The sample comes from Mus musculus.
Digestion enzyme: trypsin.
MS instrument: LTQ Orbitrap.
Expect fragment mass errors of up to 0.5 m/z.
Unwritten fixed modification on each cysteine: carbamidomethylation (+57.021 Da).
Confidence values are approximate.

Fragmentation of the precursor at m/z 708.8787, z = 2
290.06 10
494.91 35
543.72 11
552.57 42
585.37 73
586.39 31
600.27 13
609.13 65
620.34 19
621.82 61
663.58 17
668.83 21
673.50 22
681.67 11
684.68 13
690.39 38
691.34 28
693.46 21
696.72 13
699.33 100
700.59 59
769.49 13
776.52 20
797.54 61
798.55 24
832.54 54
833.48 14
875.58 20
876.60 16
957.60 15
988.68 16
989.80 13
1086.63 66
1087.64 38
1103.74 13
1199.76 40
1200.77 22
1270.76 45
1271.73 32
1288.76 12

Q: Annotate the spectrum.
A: 620.34 (y5), 832.54 (y7), 585.37 (b5), 797.54 (b7), 957.60 (b8), 1086.63 (b9), 1199.76 (b10), 1270.76 (b11), 769.49 (a7), 586.39 (b5 13C), 798.55 (b7 13C), 833.48 (y7 13C), 1087.64 (b9 13C), 1200.77 (b10 13C), 1271.73 (b11 13C)

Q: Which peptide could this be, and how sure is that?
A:
1. RAEIDLVCELAK [very high, 99%]

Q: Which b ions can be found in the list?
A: b5, b7, b8, b9, b10 and b11.

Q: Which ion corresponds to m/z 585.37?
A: m/z 585.37 = b5; the first 5 residues (RAEID), charge 1+.